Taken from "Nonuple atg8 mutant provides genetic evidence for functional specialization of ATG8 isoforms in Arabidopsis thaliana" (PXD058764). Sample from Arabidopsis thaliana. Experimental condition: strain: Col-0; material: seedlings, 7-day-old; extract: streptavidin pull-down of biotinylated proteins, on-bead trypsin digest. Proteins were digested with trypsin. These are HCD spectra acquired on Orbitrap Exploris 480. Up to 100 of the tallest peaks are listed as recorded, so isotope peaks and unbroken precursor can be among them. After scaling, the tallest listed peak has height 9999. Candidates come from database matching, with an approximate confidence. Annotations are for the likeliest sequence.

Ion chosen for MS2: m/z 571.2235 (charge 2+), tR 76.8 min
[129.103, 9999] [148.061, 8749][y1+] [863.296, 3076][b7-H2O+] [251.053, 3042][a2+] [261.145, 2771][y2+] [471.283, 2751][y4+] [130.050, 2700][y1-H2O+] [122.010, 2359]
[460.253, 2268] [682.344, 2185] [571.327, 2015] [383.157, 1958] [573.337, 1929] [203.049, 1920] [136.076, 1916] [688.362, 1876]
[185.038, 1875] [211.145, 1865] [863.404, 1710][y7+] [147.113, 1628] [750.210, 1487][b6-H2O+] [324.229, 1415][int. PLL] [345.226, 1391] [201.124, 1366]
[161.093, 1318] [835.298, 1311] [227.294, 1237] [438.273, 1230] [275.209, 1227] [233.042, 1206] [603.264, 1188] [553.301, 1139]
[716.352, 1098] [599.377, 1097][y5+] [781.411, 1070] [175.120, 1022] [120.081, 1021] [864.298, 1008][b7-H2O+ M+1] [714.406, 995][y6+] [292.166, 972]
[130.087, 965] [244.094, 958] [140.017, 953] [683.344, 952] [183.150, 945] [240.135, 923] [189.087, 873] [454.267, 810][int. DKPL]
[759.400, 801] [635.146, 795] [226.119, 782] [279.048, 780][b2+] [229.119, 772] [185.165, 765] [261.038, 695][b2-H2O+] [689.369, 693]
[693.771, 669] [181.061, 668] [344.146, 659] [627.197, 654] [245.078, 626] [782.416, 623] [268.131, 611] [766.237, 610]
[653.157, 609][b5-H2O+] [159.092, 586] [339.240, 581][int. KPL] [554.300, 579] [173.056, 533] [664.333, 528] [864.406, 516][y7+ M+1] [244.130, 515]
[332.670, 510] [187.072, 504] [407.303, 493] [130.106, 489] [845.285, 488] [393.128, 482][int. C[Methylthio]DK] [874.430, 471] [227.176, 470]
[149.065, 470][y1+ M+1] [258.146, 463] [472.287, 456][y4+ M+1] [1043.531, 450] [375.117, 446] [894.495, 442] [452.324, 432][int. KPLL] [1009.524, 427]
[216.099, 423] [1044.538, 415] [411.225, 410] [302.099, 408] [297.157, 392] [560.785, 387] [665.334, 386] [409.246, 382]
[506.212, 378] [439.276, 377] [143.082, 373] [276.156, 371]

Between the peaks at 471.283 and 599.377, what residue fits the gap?
The spacing of 128.094 matches lysine (K), whose residue mass is 128.095.

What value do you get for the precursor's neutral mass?
That works out to 1140.432 Da: (m/z − 1.00728) × 2.

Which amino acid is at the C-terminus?
E, that is, glutamate.

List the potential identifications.
EC[Methylthio]C[Methylthio]DKPLLE
Probability: 99%

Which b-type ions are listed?
b2.

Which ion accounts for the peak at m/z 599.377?
m/z 599.377 is y5+: the last 5 residues (KPLLE), charge 1+.